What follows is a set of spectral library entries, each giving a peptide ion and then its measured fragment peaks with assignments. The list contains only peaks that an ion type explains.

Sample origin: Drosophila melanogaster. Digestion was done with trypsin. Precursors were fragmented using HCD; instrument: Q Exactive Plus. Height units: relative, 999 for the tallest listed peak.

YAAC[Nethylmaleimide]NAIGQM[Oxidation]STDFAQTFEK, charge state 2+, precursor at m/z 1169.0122
<pre>
207.1129   53 = a2
235.1079   135 = b2
258.1454   49 = y2-H2O
276.1555   77 = y2
299.1717   38 = internal NAI
300.1019   45 = internal AC[Nethylmaleimide]
306.1449   127 = b3
343.1069   78 = internal C[Nethylmaleimide]N
414.1445   242 = internal AC[Nethylmaleimide]N
423.2241   138 = y3
485.1814   169 = internal AAC[Nethylmaleimide]N
524.2720   273 = y4
527.2271   39 = internal C[Nethylmaleimide]NAI
631.2184   164 = b5-NH3
635.3044   37 = y5-NH3
648.2460   55 = b5
652.2761   59 = y11-NH3²⁺
652.3304   140 = y5
691.2886   67 = a6
702.2551   275 = b6-NH3
716.3073   47 = y12-NH3²⁺
719.2825   239 = b6
723.3676   184 = y6
804.3724   54 = a7
815.3390   116 = b7-NH3
832.3660   107 = b7
870.4348   222 = y7
985.4620   98 = y8
1017.4474   44 = b9
1086.5095   82 = y9
1160.0081   36 = precursor-H2O²⁺
1173.5427   225 = y10
1256.5795   95 = y11-CH4SO
1320.5769   199 = y11
1384.6393   38 = y12-CH4SO
1431.6233   49 = y12-NH3
1432.6154   59 = y12-NH3 iso1
1441.6592   379 = y13-CH4SO
1448.6365   83 = y12
1487.6530   64 = y13-H2O
1488.6356   101 = y13-NH3
1505.6588   999 = y13
1554.7450   124 = y14-CH4SO
1618.7434   314 = y14
1625.7825   36 = y15-CH4SO
1689.7841   112 = y15
1803.8241   59 = y16
</pre>
How sure: firm